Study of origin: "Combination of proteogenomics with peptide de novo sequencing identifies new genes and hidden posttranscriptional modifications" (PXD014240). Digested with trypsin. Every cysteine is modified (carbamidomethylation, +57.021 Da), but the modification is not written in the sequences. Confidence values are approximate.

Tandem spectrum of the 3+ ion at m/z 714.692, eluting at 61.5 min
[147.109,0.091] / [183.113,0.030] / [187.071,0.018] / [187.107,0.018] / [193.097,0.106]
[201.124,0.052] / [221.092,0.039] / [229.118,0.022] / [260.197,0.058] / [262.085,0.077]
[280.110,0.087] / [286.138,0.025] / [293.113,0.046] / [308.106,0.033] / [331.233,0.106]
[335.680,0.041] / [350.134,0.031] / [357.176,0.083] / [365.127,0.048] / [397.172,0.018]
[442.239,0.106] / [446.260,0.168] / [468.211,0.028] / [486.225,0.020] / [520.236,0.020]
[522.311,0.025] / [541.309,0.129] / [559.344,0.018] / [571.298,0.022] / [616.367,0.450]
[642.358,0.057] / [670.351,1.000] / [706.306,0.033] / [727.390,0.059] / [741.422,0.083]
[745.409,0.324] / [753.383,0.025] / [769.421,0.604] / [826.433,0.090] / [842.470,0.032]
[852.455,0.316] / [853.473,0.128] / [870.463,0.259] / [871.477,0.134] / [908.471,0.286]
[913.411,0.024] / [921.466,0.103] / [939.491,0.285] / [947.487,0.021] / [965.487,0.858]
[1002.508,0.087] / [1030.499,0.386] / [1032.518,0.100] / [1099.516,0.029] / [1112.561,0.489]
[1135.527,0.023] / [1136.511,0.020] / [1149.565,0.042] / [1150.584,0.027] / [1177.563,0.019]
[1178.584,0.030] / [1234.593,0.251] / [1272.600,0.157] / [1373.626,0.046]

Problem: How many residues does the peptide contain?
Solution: The peptide has 19 residues.

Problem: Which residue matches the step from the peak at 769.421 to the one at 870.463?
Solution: With a residue mass of 101.048, threonine (T) matches the gap of 101.042.

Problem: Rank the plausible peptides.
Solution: VRADVEVTCFGYEGIDAIK
ID confidence: confident

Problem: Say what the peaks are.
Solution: 670.351 is b6 | 965.487 is y9 | 769.421 is b7 | 1112.561 is y10 | 616.367 is y6 | 1030.499 is b9 | 745.409 is y7 | 852.455 is b8-H2O | 908.471 is y8 | 870.463 is b8 | 1234.593 is b11 | 446.260 is y4 | 1272.600 is y11 | 541.309 is b5 | 442.239 is b4 | 193.097 is internal-GY-CO | 331.233 is y3 | 1002.508 is a9 | 280.110 is internal-CF-CO | 741.422 is a7 | 357.176 is internal-GIDA | 262.085 is internal-TC | 727.390 is y7-H2O | 260.197 is y2 | 642.358 is a6 | 201.124 is internal-VT | 365.127 is internal-CFG | 1373.626 is y12 | 293.113 is internal-YE | 1149.565 is a10 | 335.680 is b6(2+) | 221.092 is internal-GY | 308.106 is internal-CF | 842.470 is a8 | 350.134 is internal-GYE | 183.113 is internal-VT-H2O | 286.138 is internal-ADV | 229.118 is internal-VE | 947.487 is y9-H2O | 1177.563 is b10 | 187.071 is internal-AD | 559.344 is y5